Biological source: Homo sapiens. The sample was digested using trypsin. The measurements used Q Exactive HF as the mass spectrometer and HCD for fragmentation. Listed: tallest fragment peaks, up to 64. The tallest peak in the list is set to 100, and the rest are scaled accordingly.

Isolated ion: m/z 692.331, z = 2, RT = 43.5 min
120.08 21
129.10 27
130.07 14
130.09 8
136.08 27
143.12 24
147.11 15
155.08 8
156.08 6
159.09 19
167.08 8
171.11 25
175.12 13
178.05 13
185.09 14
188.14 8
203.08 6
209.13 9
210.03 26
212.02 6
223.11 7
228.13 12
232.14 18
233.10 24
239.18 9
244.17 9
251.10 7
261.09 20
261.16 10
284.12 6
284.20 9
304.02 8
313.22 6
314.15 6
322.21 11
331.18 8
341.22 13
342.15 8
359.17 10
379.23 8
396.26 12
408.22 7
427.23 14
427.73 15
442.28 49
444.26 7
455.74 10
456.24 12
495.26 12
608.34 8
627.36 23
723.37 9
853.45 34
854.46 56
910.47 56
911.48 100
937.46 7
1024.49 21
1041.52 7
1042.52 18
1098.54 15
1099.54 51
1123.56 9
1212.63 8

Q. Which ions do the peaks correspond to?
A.
* 120.08 = immonium F
* 129.10 = y1-H2O
* 130.09 = y1-NH3
* 147.11 = y1
* 233.10 = a2
* 261.09 = b2
* 261.16 = y2
* 342.15 = b3-H2O
* 408.22 = y3
* 495.26 = y4
* 608.34 = y5
* 723.37 = y6
* 937.46 = y8
* 1024.49 = y9
* 1123.56 = y10

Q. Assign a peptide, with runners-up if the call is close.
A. EMVSDVDLSFNK
Reliability: secure

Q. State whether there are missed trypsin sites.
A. Zero.

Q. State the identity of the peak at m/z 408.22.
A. The peak at m/z 408.22 is y3: the last 3 residues (FNK), charge 1+.